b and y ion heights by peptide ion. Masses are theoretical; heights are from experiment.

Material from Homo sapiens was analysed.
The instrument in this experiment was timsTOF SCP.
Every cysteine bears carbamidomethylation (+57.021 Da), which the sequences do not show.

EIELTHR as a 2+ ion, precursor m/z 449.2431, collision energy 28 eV
243.134 23 b2
312.178 55 y2
372.177 13 b3
413.226 58 y3
485.261 12 b4
526.310 92 y4
655.352 100 y5
768.436 15 y6

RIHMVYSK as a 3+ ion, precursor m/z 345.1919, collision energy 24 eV
270.192 45 b2
382.692 74 y6^2
397.208 51 y3
407.251 100 b3
496.277 62 y4
538.292 94 b4
637.360 29 b5

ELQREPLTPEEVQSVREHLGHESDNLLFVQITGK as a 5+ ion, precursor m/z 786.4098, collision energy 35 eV
305.182 65 y3
396.734 89 y7^2
418.266 59 y4
453.276 81 y8^2
484.264 96 b8^2
546.325 80 y5
624.353 89 y11^2
645.393 52 y6
656.336 56 b5
753.389 70 b6
792.461 86 y7
866.473 88 b7
905.545 35 y8
967.521 82 b8
1079.548 100 b18^2

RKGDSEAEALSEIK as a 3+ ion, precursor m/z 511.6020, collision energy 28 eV
260.197 40 y2
337.167 75 b6^2
457.252 82 b4
472.725 100 b9^2
476.271 38 y4
544.284 32 b5
589.356 59 y5
660.393 47 y6
673.326 52 b6
744.363 45 b7
789.435 64 y7
860.472 41 y8
873.406 40 b8
1248.595 6 y12

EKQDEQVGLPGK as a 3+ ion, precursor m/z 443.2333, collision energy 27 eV
301.187 100 y3
349.713 39 y7^2
386.203 13 b3
414.271 31 y4
471.293 45 y5
501.230 18 b4
570.361 58 y6
630.273 34 b5
698.420 28 y7
758.332 24 b6
914.421 31 b8

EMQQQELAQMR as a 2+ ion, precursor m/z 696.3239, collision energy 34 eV
306.159 49 y2
389.149 100 b3
434.218 80 y3
505.255 55 y4
517.208 82 b4
618.339 47 y5
645.266 42 b5
747.382 93 y6
875.440 80 y7
958.430 88 b8
1003.499 38 y8

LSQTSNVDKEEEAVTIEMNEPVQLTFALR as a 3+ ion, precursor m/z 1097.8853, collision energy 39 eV
288.203 47 y2
329.182 77 b3
359.240 53 y3
506.309 36 y4
517.262 47 b5
522.814 31 y9^2
587.335 56 y10^2
607.356 36 y5
680.815 5 b12^2
709.877 53 y12^2
716.334 47 b13^2
720.440 15 y6
730.373 33 b7
765.868 100 b14^2
816.392 29 b15^2
830.940 75 y14^2
845.400 39 b8
848.499 15 y7
872.934 32 b16^2
881.464 51 y15^2
937.455 52 b17^2
1002.975 24 b18^2
1044.620 53 y9
1059.997 46 b19^2
1124.518 55 b20^2
1173.663 57 y10
1286.608 55 b23^2
1343.150 68 b24^2
1360.623 52 b12
1418.746 38 y12